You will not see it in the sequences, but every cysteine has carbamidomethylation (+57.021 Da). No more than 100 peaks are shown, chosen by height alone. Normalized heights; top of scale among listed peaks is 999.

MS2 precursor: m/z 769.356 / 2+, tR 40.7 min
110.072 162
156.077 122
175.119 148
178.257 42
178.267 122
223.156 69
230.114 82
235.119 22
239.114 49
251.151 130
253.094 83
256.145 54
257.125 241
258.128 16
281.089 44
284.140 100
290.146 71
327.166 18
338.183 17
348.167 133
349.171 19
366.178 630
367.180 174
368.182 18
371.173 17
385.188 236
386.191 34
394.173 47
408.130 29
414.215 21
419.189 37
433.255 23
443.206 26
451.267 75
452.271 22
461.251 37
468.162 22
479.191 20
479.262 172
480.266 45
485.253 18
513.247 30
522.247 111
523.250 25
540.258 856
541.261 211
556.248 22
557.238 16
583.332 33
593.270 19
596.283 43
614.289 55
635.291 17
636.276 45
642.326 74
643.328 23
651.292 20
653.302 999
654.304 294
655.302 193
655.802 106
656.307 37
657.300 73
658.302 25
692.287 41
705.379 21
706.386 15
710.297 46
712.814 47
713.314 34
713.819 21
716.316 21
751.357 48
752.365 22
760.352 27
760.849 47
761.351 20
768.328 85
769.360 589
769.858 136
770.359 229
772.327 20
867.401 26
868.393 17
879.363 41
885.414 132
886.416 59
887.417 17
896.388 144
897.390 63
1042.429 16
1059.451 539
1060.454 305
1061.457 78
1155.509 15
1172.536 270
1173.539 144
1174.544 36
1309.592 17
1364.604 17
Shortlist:
* IDHLYQDPHEDR: high
Mods: none
Theoretical neutral mass: 1536.6957 Da
Matched intensity: 68%
Bond coverage: 10 of 11
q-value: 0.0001
Observed mass: 1536.697 Da
Fragment assignments:
653.30  y5
366.18  b3
769.36  precursor^2
1059.45  y8
1060.45  y8 iso1
654.30  y5 iso1
1172.54  y9
770.36  precursor^2 iso2
655.30  y5 iso2
367.18  b3 iso1
479.26  b4
110.07  imm. H
175.12  y1
1173.54  y9 iso1
896.39  y7
769.86  precursor^2 iso1
348.17  b3-H2O
885.41  b7
251.15  internal HL
253.09  internal DH
1061.46  y8 iso2
451.27  a4
642.33  b5
290.15  y2
223.16  internal HL-CO
897.39  y7 iso1
886.42  b7 iso1
712.81  y11^2
760.85  precursor-NH3^2
480.27  b4 iso1
636.28  y5-NH3
879.36  y7-NH3
419.19  y3
461.25  b4-H2O
656.31  y5 iso3
1174.54  y9 iso2
713.31  y11^2 iso1
760.35  precursor-H2O^2
867.40  b7-H2O
443.21  b7^2
643.33  b5 iso1
452.27  a4 iso1
235.12  internal PH
556.25  y4
414.22  internal HLY
713.82  y11^2 iso2
761.35  precursor-NH3^2 iso1
479.19  internal DPHE
349.17  b3-H2O iso1
368.18  b3 iso2
338.18  a3
868.39  b7-NH3
1309.59  y10
635.29  y5-H2O
887.42  b7 iso2
1042.43  y8-NH3
1155.51  y9-NH3

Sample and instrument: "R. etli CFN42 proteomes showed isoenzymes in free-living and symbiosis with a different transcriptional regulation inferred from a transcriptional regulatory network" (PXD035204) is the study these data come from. The biological material was derived from Rhizobium etli CFN 42. Sample details: strain: CFN42; material: free-living cells; setting: free-living culture; time: 6 h growth; medium: minimal medium with ammonium chloride and succinate. The proteins had been digested by trypsin. The instrument was LTQ, and the fragmentation method was HCD.